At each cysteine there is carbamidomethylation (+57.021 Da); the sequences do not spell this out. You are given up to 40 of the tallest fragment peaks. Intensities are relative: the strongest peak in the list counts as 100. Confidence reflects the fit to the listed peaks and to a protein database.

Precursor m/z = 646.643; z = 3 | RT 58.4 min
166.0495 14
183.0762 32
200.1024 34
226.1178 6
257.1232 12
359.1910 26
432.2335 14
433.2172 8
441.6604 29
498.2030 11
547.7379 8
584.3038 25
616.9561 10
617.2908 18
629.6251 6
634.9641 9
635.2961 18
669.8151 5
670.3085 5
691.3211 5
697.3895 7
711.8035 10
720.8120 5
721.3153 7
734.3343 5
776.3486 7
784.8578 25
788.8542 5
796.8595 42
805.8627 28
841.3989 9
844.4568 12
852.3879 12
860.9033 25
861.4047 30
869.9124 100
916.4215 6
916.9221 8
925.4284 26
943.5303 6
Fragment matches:
869.91  y15²⁺
200.10  b2
183.08  b2-NH3
861.40  y15-NH3²⁺
925.43  y16-NH3²⁺
359.19  y3
584.30  y5
860.90  y15-H2O²⁺
784.86  y13²⁺
844.46  y7
257.12  b3
841.40  y14²⁺
697.39  y6
776.35  y13-NH3²⁺
943.53  y8
226.12  int PQ
734.33  y12²⁺
669.82  y11²⁺
ID: AQGLTEEDIVFLPQPDK plus a calcium ion in place of two protons (+37.947 Da), site not determined
Est. probability: 90%
Competing matches: nothing close
Taxon: Mus musculus; Neutral mass: 1936.907 Da

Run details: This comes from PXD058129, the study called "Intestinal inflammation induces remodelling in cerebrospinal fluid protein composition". Sample from Mus musculus. CSF (20 µL) enriched with PreOmics ENRICH-iST kit, trypsin digestion, desalting; EASY-nLC 1000 C18 column, 100 min gradient, Q Exactive data-dependent acquisition, label-free. Sample conditions: material: cerebrospinal fluid; extract: ENRICH-iST bead enrichment. Digest: trypsin. The mass spectrometer was Q Exactive.